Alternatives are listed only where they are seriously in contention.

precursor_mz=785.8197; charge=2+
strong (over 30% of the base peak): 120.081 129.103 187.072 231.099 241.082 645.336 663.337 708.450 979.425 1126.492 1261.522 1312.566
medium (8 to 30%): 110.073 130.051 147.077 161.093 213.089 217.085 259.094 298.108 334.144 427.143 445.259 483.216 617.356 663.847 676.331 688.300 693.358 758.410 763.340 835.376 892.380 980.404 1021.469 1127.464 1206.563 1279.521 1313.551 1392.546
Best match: EEGEFSEAREDMAA
Match confidence: high
Modified residues: none
Molecular formula: C63H95N17O28S
Calculated monoisotopic mass: 1569.6253 Da
Share of listed intensity explained: 43%
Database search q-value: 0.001
Order not shown by the fragments: G3-E4, A8-D11
Ions assigned:
161.093 → y2
763.340 → y7
892.380 → y8
979.425 → y9
1126.492 → y10
1312.566 → y12
259.094 → b2
1279.521 → b11
241.082 → b2-H2O
298.108 → b3-H2O
427.143 → b4-H2O
1261.522 → b11-H2O
1392.546 → b12-H2O
231.099 → a2
334.144 → GEF internal
120.081 → immonium F

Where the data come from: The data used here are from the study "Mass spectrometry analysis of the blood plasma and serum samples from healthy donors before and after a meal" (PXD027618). The specimen is from Homo sapiens. Sample details: material: blood serum; clinical group: healthy; extract: endogenous peptides (below 10 kDa ultrafiltrate, C18 desalted). The experiment did not involve protease digestion of the sample. The mass spectrometer was Q Exactive HF.